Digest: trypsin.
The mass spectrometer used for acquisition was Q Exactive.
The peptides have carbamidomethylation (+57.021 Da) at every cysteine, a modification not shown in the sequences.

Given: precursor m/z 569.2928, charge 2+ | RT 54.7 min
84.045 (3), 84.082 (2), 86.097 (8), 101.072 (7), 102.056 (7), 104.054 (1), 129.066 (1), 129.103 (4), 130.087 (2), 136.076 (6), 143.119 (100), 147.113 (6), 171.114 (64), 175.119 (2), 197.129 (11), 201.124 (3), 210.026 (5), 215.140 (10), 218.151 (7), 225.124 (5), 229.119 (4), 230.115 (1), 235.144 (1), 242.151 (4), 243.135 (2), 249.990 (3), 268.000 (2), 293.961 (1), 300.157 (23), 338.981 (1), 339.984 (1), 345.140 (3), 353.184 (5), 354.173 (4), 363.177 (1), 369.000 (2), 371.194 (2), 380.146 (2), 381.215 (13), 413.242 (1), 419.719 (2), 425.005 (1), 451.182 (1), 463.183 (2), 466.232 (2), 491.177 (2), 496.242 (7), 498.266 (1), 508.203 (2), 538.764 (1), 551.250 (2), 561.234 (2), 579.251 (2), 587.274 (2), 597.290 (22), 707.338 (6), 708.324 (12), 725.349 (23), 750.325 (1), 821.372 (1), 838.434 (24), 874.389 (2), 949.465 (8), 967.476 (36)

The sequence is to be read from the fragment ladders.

Given a precursor m/z of 569.2928 and a charge of 2+, the neutral mass equals 1136.571 Da.

y-ion series, C-terminus onward, starting at 19.018 (water plus a proton):
y1 147.113: +128.095 = K
y2 218.151: +71.038 = A
y3 381.215: +163.064 = Y
y4 496.242: +115.027 = D
y5 597.290: +101.048 = T
y6 725.349: +128.059 = Q
y7 838.434: +113.085 = L/I
y8 967.476: +129.042 = E
Between the last y ion and the whole peptide (MH+): 170.10 = a mass that would fit A + V, or G + L/I

The b-ion series, read from the N-terminus, with a start of 1.007 (one proton):
b2 171.114: +170.107 = a mass that would fit A + V, or G + L/I
b3 300.157: +129.043 = E
b4 413.242: +113.085 = L/I

Combined: <gap 170.107>ELQTDYAK. These steps give only the mass of each gap. Each L may be isoleucine.

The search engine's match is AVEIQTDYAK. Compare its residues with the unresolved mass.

- AV: calculated 170.106, observed 170.107
The peptide's calculated mass is 1136.571 Da.

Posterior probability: 99%
Annotation:
84.045  E-H2O immonium
84.082  K-NH3 immonium
86.097  L/I immonium
101.072  Q immonium
102.056  E immonium
129.103  y1-H2O
130.087  y1-NH3
136.076  Y immonium
143.119  a2
147.113  y1
171.114  b2
201.124  y2-NH3
215.140  EI-CO internal
218.151  y2
225.124  EI-H2O internal
229.119  VE internal
230.115  QT internal
242.151  IQ internal
243.135  EI internal
300.157  b3
345.140  QTD internal
353.184  EIQ-H2O internal
354.173  y6-H2O 2+
363.177  y6 2+
371.194  EIQ internal
380.146  TDY internal
381.215  y3
413.242  b4
419.719  y7 2+
451.182  TDYA internal
496.242  y4
508.203  QTDY internal
597.290  y5
707.338  y6-H2O
708.324  y6-NH3
725.349  y6
838.434  y7
949.465  y8-H2O
967.476  y8